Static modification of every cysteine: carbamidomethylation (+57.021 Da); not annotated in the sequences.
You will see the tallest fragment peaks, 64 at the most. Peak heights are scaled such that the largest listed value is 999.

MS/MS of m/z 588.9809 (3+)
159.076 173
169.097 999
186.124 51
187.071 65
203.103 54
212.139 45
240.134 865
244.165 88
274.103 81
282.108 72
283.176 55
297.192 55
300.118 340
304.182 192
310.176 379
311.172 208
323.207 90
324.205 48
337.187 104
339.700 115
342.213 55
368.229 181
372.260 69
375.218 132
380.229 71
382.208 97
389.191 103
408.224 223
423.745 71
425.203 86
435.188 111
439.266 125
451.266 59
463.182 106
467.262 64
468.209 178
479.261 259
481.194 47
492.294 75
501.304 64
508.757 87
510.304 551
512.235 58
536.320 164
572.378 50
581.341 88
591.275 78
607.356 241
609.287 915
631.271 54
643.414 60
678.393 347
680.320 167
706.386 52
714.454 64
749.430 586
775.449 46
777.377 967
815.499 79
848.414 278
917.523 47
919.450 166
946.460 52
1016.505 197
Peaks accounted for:
- 310.176: y2
- 425.203: y3
- 512.235: y4
- 609.287: y5
- 680.320: y6
- 777.377: y7
- 389.191: y7^2
- 848.414: y8
- 919.450: y9
- 1016.505: y10
- 508.757: y10^2
- 368.229: b4
- 439.266: b5
- 510.304: b6
- 607.356: b7
- 304.182: b7^2
- 678.393: b8
- 339.700: b8^2
- 749.430: b9
- 375.218: b9^2
- 423.745: b10^2
- 917.523: b11
- 591.275: y5-18
- 492.294: b6-18
- 169.097: int(PA)
- 240.134: int(PAA)
- 282.108: int(PSD-18)
- 297.192: int(AKP)
- 300.118: int(PSD)
- 311.172: int(AAPA)
- 337.187: int(PAAP)
- 408.224: int(PAAPA)
- 463.182: int(PSDY)
- 468.209: int(PAPSD)
- 479.261: int(PAAPAA)
- 631.271: int(PAPSDY)
Candidate: AAKPAAPAAPAAPAPSDYK - secure
Elemental formula: C80H125N21O24
Calculated monoisotopic mass: 1763.9206 Da
Mass error: +0.1 ppm
Bonds covered: 14 of 18
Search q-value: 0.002
Measured neutral mass: 1763.921 Da
Stretches of unproven order: A1-P4, Y18-K19

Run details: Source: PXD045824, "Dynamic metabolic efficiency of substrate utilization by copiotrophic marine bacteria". Species in the dataset: Alteromonas macleodii and Ruegeria pomeroyi DSS-3. The protein sample was treated with trypsin for digestion. The spectra were recorded on Orbitrap Fusion.